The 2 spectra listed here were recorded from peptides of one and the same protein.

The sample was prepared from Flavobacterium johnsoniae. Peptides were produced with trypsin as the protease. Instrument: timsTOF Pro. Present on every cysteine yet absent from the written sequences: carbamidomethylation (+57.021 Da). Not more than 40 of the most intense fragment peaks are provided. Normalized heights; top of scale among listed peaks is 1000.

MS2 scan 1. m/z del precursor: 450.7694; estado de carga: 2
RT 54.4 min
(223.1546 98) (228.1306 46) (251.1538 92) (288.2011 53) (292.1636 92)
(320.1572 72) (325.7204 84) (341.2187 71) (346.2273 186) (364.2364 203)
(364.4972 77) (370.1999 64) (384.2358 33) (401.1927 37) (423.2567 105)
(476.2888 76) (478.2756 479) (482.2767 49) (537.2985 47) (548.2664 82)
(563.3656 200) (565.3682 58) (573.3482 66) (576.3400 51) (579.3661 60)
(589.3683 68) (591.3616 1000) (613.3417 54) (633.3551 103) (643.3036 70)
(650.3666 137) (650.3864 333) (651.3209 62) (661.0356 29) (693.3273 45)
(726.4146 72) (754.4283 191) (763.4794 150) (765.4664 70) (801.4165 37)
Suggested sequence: HIINLYK
Confidence: 0.99
Competing matches: none
Fragment annotation: 591.3616 is b5, 478.2756 is b4, 650.3864 is y5, 364.2364 is b3, 563.3656 is a5, 754.4283 is b6, 346.2273 is b3-18, 763.4794 is y6, 423.2567 is y3, 633.3551 is y5-17, 223.1546 is a2, 251.1538 is b2, 292.1636 is y2-18, 341.2187 is IIN internal, 573.3482 is b5-18, 537.2985 is y4

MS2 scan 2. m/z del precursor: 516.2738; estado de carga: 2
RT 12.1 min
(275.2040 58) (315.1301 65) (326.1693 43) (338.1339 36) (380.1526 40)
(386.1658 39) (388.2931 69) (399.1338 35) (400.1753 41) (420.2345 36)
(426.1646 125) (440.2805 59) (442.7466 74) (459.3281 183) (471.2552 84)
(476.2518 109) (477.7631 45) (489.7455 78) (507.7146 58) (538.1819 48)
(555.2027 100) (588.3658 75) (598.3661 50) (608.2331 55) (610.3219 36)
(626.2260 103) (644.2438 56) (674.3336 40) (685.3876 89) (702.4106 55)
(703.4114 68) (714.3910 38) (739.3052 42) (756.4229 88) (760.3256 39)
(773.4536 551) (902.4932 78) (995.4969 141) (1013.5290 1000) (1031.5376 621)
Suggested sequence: EEANEALKK
Confidence: 0.99
Competing matches: none
Fragment annotation: 1031.5376 is precursor, 773.4536 is y7, 459.3281 is y4, 426.1646 is b4-18, 555.2027 is b5-18, 685.3876 is y6-17, 756.4229 is y7-17, 902.4932 is y8, 588.3658 is y5, 442.7466 is y8-18^2+, 388.2931 is y3, 315.1301 is EAN internal, 275.2040 is y2, 644.2438 is b6, 702.4106 is y6, 386.1658 is ANEA internal

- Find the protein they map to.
  Small ribosomal subunit protein uS2 (rpsB, A5FJG9).

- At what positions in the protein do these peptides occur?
  HIINLYK (40-46), EEANEALKK (52-60).

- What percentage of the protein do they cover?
  Coverage by residue: 16 of 254 (6%).